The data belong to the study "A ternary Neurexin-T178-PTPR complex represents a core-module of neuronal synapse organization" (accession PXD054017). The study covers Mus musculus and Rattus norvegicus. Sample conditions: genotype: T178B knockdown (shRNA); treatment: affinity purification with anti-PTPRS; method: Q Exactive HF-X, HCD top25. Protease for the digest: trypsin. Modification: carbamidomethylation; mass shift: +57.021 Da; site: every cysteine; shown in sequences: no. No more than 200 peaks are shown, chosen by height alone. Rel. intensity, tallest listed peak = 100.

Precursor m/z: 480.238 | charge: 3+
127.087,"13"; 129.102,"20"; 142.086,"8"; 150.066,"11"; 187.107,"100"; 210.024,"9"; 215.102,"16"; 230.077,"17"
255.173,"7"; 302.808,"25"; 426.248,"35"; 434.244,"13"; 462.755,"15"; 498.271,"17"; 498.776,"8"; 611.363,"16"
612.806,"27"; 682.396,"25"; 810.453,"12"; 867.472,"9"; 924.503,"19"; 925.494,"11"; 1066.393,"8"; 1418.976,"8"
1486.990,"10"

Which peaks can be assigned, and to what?
y4 at 426.248; y6 at 611.363; y7 at 682.396; y9 at 810.453; y10 at 867.472; y10(2+) at 434.244; y11 at 924.503; y11(2+) at 462.755; y12(2+) at 498.271; y15(2+) at 612.806; b2 at 215.102; a2 at 187.107; int GGD at 230.077; y12(2+) 13C at 498.776

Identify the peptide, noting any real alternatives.
DVGGDAGGGAAGKPGPR (confidence 0.99)

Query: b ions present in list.
b2.

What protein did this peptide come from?
RING-type E3 ubiquitin transferase (Marchf9, M0RDZ7, Rattus norvegicus), residues 269 to 285; the same sequence is also encoded elsewhere (other genes: 1).

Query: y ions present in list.
y4, y6, y7, y9, y10, y11, y12 and y15.